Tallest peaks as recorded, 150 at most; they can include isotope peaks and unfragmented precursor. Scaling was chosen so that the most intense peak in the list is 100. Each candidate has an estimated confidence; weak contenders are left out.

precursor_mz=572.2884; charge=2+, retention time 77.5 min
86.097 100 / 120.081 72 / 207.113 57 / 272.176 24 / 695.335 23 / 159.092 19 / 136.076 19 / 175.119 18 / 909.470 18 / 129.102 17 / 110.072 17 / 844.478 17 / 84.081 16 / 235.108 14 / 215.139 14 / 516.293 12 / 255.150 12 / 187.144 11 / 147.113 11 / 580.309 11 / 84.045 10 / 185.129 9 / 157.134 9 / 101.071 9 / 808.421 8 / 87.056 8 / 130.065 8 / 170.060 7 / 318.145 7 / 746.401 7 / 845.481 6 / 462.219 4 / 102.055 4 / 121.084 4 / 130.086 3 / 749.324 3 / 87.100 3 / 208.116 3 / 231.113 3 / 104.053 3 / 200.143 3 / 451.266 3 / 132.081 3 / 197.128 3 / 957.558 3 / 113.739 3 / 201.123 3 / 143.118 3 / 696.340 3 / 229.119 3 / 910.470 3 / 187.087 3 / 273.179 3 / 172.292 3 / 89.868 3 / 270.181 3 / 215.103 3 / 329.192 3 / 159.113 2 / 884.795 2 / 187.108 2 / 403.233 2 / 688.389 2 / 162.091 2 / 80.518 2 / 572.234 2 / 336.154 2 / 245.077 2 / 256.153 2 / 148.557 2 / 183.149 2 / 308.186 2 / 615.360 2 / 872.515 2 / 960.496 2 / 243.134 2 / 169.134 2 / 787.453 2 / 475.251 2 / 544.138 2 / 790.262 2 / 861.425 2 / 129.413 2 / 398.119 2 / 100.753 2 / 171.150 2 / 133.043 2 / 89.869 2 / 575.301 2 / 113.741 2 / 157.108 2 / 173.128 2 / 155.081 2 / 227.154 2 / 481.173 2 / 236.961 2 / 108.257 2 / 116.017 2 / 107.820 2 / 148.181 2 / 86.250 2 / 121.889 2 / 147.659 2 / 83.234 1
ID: SFTLDEYLR
Estimated probability: 99%
Molecular formula: C52H78N12O17
Calculated monoisotopic mass: 1142.5608 Da
Precursor error: +1.3 ppm
Cleavages seen: 6 of 8
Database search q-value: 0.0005
Annotation:
- E-H2O immonium, 84.045
- L/I immonium, 86.097
- L/I immonium 13C, 87.100
- E immonium, 102.055
- F immonium, 120.081
- F immonium 13C, 121.084
- Y immonium, 136.076
- y1-H2O, 157.108
- y1, 175.119
- internal TL-CO, 187.144
- internal TL-H2O, 197.128
- internal LD-CO, 201.123
- a2, 207.113
- a2 13C, 208.116
- internal TL, 215.139
- internal LD, 229.119
- b2, 235.108
- internal DE, 245.077
- b3-H2O, 318.145
- b3, 336.154
- y3, 451.266
- y4, 580.309
- y5, 695.335
- y5 13C, 696.340
- y6, 808.421
- y7, 909.470
- y7 13C, 910.470

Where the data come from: Protease for the digest: trypsin. These spectra were measured on Q Exactive.